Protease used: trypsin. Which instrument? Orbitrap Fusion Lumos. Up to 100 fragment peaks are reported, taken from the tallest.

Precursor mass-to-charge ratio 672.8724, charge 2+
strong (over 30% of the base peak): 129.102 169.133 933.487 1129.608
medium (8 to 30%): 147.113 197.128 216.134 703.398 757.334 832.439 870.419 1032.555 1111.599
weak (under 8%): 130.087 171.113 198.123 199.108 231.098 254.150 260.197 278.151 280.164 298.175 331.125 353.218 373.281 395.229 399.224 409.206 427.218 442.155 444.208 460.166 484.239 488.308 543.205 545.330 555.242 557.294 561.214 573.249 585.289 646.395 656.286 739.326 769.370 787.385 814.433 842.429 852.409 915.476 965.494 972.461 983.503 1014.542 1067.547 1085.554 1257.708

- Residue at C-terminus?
  Residue: lysine (K).

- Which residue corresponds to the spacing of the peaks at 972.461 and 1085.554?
  Gap: 113.093 | Match: leucine or isoleucine (L/I) | Residue mass: 113.084

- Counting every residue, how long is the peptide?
  The peptide has 13 residues.

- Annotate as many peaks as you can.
  * 147.113 = y1
* 260.197 = y2
* 373.281 = y3
* 488.308 = y4
* 545.330 = y5
* 703.398 = y7
* 832.439 = y8
* 933.487 = y9
* 1032.555 = y10
* 1129.608 = y11
* 1257.708 = y12
* 216.134 = b2
* 972.461 = b10
* 1085.554 = b11
* 129.102 = y1-H2O
* 130.087 = y1-NH3
* 814.433 = y8-H2O
* 915.476 = y9-H2O
* 1014.542 = y10-H2O
* 1111.599 = y11-H2O
* 198.123 = b2-H2O
* 199.108 = b2-NH3
* 395.229 = b4-NH3
* 169.133 = PV-CO internal
* 197.128 = PV internal
* 231.098 = TE internal
* 280.164 = PVT-H2O internal
* 298.175 = PVT internal
* 331.125 = GTGD internal
* 399.224 = GDII internal
* 427.218 = PVTE internal
* 484.239 = PVTEG internal
* 585.289 = PVTEGT internal

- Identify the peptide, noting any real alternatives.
  SKPVTEGTGDIIK, probability 0.99

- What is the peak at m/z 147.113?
  The annotation at m/z 147.113 is y1, which stands for the last residue (K), charge 1+.